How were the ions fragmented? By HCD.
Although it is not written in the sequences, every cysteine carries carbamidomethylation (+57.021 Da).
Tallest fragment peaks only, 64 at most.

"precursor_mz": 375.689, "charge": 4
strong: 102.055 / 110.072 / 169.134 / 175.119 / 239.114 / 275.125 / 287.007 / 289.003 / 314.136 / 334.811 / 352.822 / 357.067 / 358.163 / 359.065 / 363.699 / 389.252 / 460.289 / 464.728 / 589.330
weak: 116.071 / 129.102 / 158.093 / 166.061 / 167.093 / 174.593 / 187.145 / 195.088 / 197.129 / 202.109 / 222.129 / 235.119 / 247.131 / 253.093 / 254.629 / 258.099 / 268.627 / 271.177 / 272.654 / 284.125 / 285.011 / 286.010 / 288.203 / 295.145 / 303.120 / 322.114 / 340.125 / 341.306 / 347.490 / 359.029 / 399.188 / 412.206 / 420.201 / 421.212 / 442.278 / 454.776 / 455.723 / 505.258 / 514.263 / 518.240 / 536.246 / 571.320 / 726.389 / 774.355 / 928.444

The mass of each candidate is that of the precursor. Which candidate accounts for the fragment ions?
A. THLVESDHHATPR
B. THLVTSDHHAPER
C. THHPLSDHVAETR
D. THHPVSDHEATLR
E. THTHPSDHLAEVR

Candidate D: THHPVSDHEATLR.

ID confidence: 99%
Marked peaks:
m/z 102.055: Imm-E
m/z 110.072: Imm-H
m/z 158.093: y1-NH3
m/z 169.134: internal-PV-CO
m/z 175.119: y1
m/z 197.129: internal-PV
m/z 235.119: internal-HP
m/z 239.114: b2
m/z 247.131: internal-HH-CO
m/z 253.093: internal-DH
m/z 271.177: y2-NH3
m/z 275.125: internal-HH
m/z 288.203: y2
m/z 322.114: internal-SDH-H2O
m/z 340.125: internal-SDH
m/z 347.490: b9^3
m/z 358.163: b3-H2O
m/z 363.699: y6^2
m/z 389.252: y3
m/z 399.188: internal-PVSD
m/z 412.206: y7-H2O^2
m/z 421.212: y7^2
m/z 442.278: y4-H2O
m/z 455.723: y8-H2O^2
m/z 460.289: y4
m/z 464.728: y8^2
m/z 505.258: y9-H2O^2
m/z 514.263: y9^2
m/z 536.246: internal-PVSDH
m/z 571.320: y5-H2O
m/z 589.330: y5
m/z 726.389: y6
m/z 774.355: b7
m/z 928.444: y8